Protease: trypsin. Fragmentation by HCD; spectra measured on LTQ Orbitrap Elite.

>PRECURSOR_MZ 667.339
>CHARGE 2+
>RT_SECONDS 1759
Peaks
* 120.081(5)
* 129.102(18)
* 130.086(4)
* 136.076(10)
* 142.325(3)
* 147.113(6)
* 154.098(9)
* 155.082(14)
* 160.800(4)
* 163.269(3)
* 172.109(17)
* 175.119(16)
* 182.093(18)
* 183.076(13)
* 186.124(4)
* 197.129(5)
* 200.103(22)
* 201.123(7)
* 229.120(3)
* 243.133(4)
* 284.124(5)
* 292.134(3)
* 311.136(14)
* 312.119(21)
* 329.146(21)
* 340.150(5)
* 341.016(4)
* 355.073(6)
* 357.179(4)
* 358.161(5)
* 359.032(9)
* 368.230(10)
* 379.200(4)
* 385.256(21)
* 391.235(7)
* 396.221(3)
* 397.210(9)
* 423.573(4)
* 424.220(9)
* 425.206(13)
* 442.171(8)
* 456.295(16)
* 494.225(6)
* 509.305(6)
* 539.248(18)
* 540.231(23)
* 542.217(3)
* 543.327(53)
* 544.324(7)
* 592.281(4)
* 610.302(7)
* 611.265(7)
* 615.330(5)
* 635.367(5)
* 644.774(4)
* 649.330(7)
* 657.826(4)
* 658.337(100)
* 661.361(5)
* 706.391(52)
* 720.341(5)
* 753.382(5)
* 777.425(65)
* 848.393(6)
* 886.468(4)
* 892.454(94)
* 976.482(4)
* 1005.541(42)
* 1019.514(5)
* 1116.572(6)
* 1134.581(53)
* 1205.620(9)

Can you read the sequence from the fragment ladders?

The neutral mass calculated from the precursor m/z 667.339 and charge 2+ is 1332.663 Da.

For the y series, read from the C-terminus and start from water plus a proton (19.018):
y1 175.119: +156.101 = R
y3 385.256: +210.137 = possibly L/I + P (order not shown)
y4 456.295: +71.039 = A
y5 543.327: +87.032 = S
y6 706.391: +163.064 = Y
y7 777.425: +71.034 = A
y8 892.454: +115.029 = D
y9 1005.541: +113.087 = L/I
y10 1134.581: +129.040 = E
y11 1205.620: +71.039 = A
Final y -> MH+: 128.05 = Q

b fragments, read from the N-terminus, starting with one proton (1.007):
b2 200.103: +199.096 = possibly A + Q (order not shown)
b3 329.146: +129.043 = E

From these steps alone: QAELDAYSA<210.137>R. L is written for L/I.

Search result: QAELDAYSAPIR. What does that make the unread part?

210.137: PI, 210.137 by calculation
Peptide mass: 1332.667 Da (calculated).

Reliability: 0.99
Peak annotations: [(175.119, "y1"), (385.256, "y3"), (456.295, "y4"), (543.327, "y5"), (706.391, "y6"), (777.425, "y7"), (892.454, "y8"), (1005.541, "y9"), (1134.581, "y10"), (1205.620, "y11"), (200.103, "b2"), (329.146, "b3"), (368.230, "y3-NH3"), (1116.572, "y10-H2O"), (182.093, "b2-H2O"), (183.076, "b2-NH3"), (311.136, "b3-H2O"), (312.119, "b3-NH3"), (424.220, "b4-H2O"), (425.206, "b4-NH3"), (539.248, "b5-H2O"), (540.231, "b5-NH3"), (611.265, "b6-NH3"), (172.109, "a2"), (658.337, "parent-H2O++"), (201.123, "int. LD-CO"), (229.120, "int. LD"), (243.133, "int. EL"), (340.150, "int. ELD-H2O"), (358.161, "int. ELD"), (136.076, "imm Y")]